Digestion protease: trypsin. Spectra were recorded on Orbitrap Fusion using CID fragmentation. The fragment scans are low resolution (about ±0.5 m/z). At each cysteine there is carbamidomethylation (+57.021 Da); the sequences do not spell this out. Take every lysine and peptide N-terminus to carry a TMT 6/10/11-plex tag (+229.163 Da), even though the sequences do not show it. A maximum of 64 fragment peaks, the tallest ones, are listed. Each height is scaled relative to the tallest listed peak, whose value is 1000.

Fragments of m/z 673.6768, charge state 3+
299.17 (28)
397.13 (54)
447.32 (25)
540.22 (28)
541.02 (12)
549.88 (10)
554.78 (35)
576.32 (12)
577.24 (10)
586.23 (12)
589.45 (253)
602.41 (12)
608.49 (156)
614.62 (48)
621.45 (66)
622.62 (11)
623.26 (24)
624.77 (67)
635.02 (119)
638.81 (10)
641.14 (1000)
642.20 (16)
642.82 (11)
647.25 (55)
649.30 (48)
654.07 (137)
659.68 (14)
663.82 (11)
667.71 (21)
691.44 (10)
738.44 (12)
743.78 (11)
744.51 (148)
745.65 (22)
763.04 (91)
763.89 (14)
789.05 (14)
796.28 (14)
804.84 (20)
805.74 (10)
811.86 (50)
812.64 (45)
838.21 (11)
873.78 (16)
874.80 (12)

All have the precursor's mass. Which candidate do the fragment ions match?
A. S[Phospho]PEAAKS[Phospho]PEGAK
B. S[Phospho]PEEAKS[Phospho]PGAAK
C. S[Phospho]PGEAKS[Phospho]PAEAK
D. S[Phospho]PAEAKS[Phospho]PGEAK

C, i.e. S[Phospho]PGEAKS[Phospho]PAEAK.

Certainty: 99%
Marked peaks: 641.14 (prec-H3PO4 3+) | 589.45 (b7-H3PO4 2+) | 744.51 (y5) | 635.02 (y7 2+) | 763.04 (y11-H3PO4 2+) | 621.45 (y8-H3PO4 2+) | 647.25 (y4) | 397.13 (b1) | 811.86 (y11 2+) | 554.78 (b6 2+) | 745.65 (y5 isotope) | 667.71 (prec-H2O 3+)